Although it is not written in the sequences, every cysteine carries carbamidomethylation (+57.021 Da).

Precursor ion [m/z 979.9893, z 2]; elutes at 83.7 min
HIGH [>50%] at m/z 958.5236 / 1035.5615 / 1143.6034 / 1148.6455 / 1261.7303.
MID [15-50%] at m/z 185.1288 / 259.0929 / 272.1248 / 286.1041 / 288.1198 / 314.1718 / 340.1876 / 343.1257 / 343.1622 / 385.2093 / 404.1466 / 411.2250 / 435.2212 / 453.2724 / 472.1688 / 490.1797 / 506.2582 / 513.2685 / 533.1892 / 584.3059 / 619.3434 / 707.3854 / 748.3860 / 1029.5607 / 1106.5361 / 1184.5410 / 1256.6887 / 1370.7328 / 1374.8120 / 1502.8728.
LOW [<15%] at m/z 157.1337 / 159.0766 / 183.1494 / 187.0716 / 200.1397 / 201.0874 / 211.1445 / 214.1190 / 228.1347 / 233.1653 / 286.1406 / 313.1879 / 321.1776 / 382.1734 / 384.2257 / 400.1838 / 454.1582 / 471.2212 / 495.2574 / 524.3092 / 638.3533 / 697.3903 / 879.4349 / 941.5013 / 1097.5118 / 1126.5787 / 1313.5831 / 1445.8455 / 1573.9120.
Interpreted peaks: 321.1776 -> y3 +SSK; 435.2212 -> y4 +N; 506.2582 -> y5 +A; 619.3434 -> y6 +L; 748.3860 -> y7 +E; 958.5236 -> y9 +PI; 1029.5607 -> y10 +A; 1143.6034 -> y11 +N; 1256.6887 -> y12 +I; 1370.7328 -> y13 +N; 490.1797 -> b5; 941.5013 -> y9-NH3; 1126.5787 -> y11-NH3; 286.1041 -> b3-H2O; 343.1257 -> b4-H2O; 472.1688 -> b5-H2O; 286.1406 -> internal-GEV; 288.1198 -> internal-TGE; 340.1876 -> internal-PIE; 343.1622 -> internal-EVN; 400.1838 -> internal-GEVN; 411.2250 -> internal-APIE; 453.2724 -> internal-PIEL; 524.3092 -> internal-PIELA; 638.3533 -> internal-PIELAN
Candidate sequences:
1) DSTGEVNINAPIELANSSK [very high, 99%]
Mods: none
Chemical formula: C81H135N23O33
Calculated monoisotopic mass: 1957.9593 Da
Error: +2.4 ppm
Bonds covered: 11 of 18
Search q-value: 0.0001
Source protein: Outer membrane autotransporter barrel domain protein (HMPREF0397_0489, D5RBA4)
Position in protein: 971-989
Protein's organism: Fusobacterium nucleatum
Order not fixed by the main ion series: D1-E5, P11-I12, S17-K19
Probably co-isolated: LAEAAGAIIIGYNVRPTTK (2+), giving 185.1288 -> b2; 314.1718 -> b3; 385.2093 -> b4; 513.2685 -> b6; 584.3059 -> b7; 697.3903 -> b8; 1035.5615 -> y9; 1148.6455 -> y10; 1261.7303 -> y11; 1374.8120 -> y12; 1445.8455 -> y13; 1502.8728 -> y14; 1573.9120 -> y15

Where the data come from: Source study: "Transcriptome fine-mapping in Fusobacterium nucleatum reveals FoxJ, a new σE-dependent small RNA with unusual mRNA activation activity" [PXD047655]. Derived from Fusobacterium nucleatum subsp. nucleatum ATCC 23726. Conditions of this sample: strain: ATCC 23726; material: cells; genome: NZ_CP028109.1. Cleavage enzyme: trypsin. The spectra come from Orbitrap Fusion, and fragmentation was by HCD.